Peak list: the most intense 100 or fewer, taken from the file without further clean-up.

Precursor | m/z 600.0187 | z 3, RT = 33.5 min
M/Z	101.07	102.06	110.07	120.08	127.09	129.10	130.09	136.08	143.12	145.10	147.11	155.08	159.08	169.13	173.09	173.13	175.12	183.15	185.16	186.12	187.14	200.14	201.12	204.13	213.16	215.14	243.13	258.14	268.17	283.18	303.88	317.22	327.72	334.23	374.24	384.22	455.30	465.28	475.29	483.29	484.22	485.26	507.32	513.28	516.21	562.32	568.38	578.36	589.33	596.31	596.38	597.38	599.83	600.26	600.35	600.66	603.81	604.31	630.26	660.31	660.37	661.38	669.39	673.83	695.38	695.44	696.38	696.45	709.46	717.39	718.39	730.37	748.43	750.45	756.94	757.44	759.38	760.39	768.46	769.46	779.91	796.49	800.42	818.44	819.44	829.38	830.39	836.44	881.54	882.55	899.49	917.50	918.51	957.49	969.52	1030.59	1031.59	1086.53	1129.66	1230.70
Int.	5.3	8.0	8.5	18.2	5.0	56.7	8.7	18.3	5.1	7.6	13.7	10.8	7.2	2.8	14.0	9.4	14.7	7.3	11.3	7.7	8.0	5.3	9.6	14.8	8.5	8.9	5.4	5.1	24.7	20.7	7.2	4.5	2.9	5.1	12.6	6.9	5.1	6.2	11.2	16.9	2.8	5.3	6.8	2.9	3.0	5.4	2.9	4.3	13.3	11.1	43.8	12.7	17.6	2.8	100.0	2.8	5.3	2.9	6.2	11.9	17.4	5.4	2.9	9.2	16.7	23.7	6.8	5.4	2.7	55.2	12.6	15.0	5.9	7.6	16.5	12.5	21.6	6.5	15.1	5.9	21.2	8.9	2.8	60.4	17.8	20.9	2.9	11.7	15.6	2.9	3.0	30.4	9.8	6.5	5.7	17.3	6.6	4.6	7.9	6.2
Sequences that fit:
- ATIPGKTVIVTGANTGIGK | secure
Modifications: none
Monoisotopic mass: 1797.0360 Da
Explained intensity: 52%
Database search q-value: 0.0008
From protein: Retinol dehydrogenase 13 (RDH13, Q8NBN7)
Taxon: Homo sapiens
Ion assignments: 129.10 = y1-H2O+; 130.09 = y1-NH3+; 145.10 = a2+; 147.11 = y1+; 155.08 = b2-H2O+; 173.09 = b2+; 186.12 = y2-H2O+; 204.13 = y2+; 258.14 = VTG internal; 268.17 = b3-H2O+; 283.18 = PGK internal; 317.22 = y3+; 374.24 = y4+; 384.22 = PGKT internal; 475.29 = y5+; 483.29 = PGKTV internal; 589.33 = y6+; 596.38 = PGKTVI internal; 597.38 = PGKTVI internal iso1; 660.37 = y7+; 661.38 = y7+ iso1; 669.39 = b7+; 717.39 = y8+; 718.39 = y8+ iso1; 750.45 = b8-H2O+; 756.94 = y16++; 757.44 = y16++ iso1; 768.46 = b8+; 769.46 = b8+ iso1; 800.42 = y9-H2O+; 818.44 = y9+; 819.44 = y9+ iso1; 881.54 = b9+; 882.55 = b9+ iso1; 899.49 = y10-H2O+; 917.50 = y10+; 918.51 = y10+ iso1; 1030.59 = y11+; 1031.59 = y11+ iso1; 1129.66 = y12+; 1230.70 = y13+

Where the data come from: The sample was taken from Homo sapiens. enzyme=trypsin. Acquired on Q Exactive with HCD.